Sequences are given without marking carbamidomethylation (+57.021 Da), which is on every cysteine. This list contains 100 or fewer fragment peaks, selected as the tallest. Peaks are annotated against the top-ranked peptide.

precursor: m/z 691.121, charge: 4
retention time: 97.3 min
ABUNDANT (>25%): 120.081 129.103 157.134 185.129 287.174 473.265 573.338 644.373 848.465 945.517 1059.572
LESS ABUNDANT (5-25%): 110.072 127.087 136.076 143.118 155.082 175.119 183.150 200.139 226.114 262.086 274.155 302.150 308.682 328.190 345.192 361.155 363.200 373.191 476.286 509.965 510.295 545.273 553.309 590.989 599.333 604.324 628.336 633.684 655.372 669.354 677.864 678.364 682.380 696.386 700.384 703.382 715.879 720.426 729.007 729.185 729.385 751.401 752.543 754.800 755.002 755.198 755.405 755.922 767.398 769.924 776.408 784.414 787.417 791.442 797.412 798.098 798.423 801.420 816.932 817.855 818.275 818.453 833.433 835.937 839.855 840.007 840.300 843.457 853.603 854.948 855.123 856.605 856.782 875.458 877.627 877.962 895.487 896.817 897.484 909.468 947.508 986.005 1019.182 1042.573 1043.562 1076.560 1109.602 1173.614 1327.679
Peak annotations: {"175.119": "y1", "363.200": "y3", "476.286": "y4", "573.338": "y5", "287.174": "y5++", "644.373": "y6", "791.442": "y7", "848.465": "y8", "945.517": "y9", "473.265": "y9++", "1076.560": "y10", "1059.572": "y18++", "185.129": "b2", "545.273": "b5", "696.386": "b12++", "769.924": "b13++", "843.457": "b14++", "986.005": "b17++", "345.192": "y3-H2O", "1173.614": "y20-H2O++", "157.134": "a2", "127.087": "internal PG-CO", "155.082": "internal PG", "262.086": "internal NM[Oxidation]", "302.150": "internal PGF", "361.155": "internal VNM[Oxidation]", "373.191": "internal PGFA", "110.072": "H immonium", "120.081": "F immonium"}
Plausible peptides: {"LAVNM[Oxidation]VPFPRLHFFMPGFAPLTSR": "99%"}
Modified residues: oxidation on M5; Theoretical neutral mass: 2760.4396 Da; Bond coverage: 14 of 23; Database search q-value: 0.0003; Observed mass: 2760.455 Da

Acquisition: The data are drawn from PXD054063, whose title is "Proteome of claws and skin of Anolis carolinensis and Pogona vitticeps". The study's record names Anolis carolinensis and Pogona vitticeps. Tissue lysed in urea/thiourea/CHAPSO/DTT at 70 °C, homogenized, reduced, alkylated, SP3 bead cleanup, trypsin/LysC digestion, SPE; nano-LC Ultimate 3000 with Orbitrap Exploris 480 and FAIMS. Sample conditions: material: back skin. Peptides were produced with trypsin as the protease. Instrument: Orbitrap Exploris 480 (fragmentation by HCD).